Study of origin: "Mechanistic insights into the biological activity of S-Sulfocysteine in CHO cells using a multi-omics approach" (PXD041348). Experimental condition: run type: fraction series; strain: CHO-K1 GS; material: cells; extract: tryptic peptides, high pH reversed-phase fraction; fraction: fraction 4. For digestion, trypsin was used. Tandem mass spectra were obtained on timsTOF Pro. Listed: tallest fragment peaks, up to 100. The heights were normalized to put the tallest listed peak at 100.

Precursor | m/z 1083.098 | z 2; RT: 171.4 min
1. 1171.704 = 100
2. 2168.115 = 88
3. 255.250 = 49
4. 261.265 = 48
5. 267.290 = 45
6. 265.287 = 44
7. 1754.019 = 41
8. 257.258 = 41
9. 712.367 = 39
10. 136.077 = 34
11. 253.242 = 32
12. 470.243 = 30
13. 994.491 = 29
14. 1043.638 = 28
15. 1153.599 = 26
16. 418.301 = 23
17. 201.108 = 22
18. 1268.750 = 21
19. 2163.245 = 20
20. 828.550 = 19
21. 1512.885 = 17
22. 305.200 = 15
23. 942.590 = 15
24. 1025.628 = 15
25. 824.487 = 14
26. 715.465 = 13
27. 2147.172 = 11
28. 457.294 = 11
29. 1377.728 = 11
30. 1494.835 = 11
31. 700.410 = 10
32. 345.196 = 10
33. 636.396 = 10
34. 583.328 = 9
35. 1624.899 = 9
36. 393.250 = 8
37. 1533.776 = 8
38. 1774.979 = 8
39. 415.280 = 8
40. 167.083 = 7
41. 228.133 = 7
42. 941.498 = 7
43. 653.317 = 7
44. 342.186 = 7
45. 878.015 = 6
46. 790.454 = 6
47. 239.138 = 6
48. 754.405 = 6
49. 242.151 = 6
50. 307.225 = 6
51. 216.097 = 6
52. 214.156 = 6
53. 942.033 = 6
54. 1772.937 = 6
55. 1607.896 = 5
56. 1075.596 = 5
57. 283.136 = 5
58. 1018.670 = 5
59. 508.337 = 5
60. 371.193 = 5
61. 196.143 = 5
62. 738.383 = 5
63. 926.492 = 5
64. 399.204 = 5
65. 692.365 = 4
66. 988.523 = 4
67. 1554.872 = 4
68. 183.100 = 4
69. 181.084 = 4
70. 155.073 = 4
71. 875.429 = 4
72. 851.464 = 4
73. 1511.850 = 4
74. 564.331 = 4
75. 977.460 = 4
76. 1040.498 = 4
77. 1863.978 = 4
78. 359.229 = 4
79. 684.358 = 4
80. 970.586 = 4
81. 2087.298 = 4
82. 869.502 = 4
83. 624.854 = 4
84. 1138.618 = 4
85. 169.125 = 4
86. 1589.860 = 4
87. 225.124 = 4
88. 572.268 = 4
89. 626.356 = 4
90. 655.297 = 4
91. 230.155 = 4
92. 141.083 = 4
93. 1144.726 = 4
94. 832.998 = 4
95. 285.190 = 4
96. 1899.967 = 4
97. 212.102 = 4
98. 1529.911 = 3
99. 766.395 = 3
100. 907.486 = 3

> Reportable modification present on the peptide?
Yes, specifically a TMTpro tag on the N-terminus.

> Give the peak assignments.
y5 653.32, y6 766.40, y8 994.49, b1 418.30, b4 715.47, b5 828.55, b6 942.59, b7 1043.64, b8 1171.70, b9 1268.75, b11 1512.89, b13 1754.02, y8-NH3 977.46, b7-H2O 1025.63, internal PML 342.19, internal QLE 371.19, internal QPML 470.24, internal PMLQL 583.33, internal PMLQLE 712.37, immonium Y 136.08

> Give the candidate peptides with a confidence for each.
[TMTpro]-IPSLLNTQPMLQLEYT
Assignment confidence: almost certain

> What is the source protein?
Fatty acid synthase (Fasn, G3GXD7), residues 1251 to 1266; the same sequence is also encoded elsewhere (other genes: 1).